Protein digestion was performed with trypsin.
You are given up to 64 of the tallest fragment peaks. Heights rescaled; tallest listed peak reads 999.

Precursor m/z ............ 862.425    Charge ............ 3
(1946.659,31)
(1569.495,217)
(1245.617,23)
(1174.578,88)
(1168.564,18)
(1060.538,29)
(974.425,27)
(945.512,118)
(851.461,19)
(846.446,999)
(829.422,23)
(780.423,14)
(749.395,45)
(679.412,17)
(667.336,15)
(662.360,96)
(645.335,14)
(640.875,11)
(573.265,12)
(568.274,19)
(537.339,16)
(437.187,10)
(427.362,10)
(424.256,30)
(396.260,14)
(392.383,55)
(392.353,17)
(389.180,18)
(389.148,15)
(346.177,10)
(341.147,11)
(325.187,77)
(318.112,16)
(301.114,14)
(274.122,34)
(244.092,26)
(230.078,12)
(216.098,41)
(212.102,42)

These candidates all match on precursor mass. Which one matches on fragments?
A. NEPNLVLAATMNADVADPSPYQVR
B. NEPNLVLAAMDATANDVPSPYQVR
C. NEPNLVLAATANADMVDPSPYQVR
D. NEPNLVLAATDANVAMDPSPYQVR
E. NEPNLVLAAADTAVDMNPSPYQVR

B - NEPNLVLAAMDATANDVPSPYQVR. Matched b and y ion counts: 9 for A, 14 for B, 10 for C, 9 for D and 9 for E.

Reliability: 99%
Peak identities: 212.102 [internal-PN], 216.098 [a2], 230.078 [internal-ND], 244.092 [b2], 274.122 [internal-AAM], 301.114 [internal-AND], 318.112 [internal-AMD], 325.187 [internal-PNL], 341.147 [b3], 389.148 [internal-AAMD], 389.180 [internal-PYQ], 424.256 [internal-PNLV], 537.339 [internal-PNLVL], 568.274 [b5], 573.265 [internal-PSPYQ], 645.335 [y5-NH3], 662.360 [y5], 667.336 [b6], 749.395 [y6], 780.423 [b7], 829.422 [y7-NH3], 846.446 [y7], 851.461 [b8], 945.512 [y8], 1060.538 [y9], 1168.564 [b11], 1174.578 [y10], 1245.617 [y11]